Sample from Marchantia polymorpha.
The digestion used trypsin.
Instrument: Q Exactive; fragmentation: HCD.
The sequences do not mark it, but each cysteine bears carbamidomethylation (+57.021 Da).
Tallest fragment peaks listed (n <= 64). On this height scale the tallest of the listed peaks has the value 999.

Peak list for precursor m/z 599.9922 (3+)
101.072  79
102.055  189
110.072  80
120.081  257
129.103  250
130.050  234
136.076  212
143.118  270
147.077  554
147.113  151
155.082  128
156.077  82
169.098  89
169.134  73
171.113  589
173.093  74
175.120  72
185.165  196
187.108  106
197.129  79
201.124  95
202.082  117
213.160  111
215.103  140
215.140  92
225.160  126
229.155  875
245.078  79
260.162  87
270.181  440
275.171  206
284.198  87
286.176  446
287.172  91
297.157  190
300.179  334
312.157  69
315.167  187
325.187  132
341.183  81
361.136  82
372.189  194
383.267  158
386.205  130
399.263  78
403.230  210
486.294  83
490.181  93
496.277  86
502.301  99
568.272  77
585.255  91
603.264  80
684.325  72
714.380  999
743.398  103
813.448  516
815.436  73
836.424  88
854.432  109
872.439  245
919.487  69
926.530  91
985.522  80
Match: VAVLSTGDELVDPVQGAK
Confidence: confident, 99%
Modifications: none
Molecular formula: C78H132N20O28
Monoisotopic mass: 1796.9520 Da
Precursor error: +1.5 ppm
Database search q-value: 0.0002
Measured neutral mass: 1796.955 Da
Order not shown by the fragments: V1-A2, S5-D8, G16-A17
Peaks accounted for: {"714.380": "y7", "171.113": "b2", "813.448": "y8", "270.181": "b3", "300.179": "y6++", "143.118": "a2", "129.103": "y1-H2O", "872.439": "b9", "403.230": "y4", "275.171": "y3", "185.165": "internal VL-CO", "102.055": "Imm-E", "383.267": "b4", "147.113": "y1", "215.103": "internal VD", "325.187": "internal PVQ", "386.205": "y4-NH3", "213.160": "internal VL", "854.432": "b9-H2O", "187.108": "internal VD-CO", "743.398": "b8", "502.301": "y5", "201.124": "y2-NH3", "926.530": "y9", "284.198": "internal AVL", "361.136": "internal STGD", "985.522": "b10", "245.078": "internal DE", "197.129": "internal PV", "101.072": "Imm-Q", "169.134": "internal PV-CO", "312.157": "internal VDP"}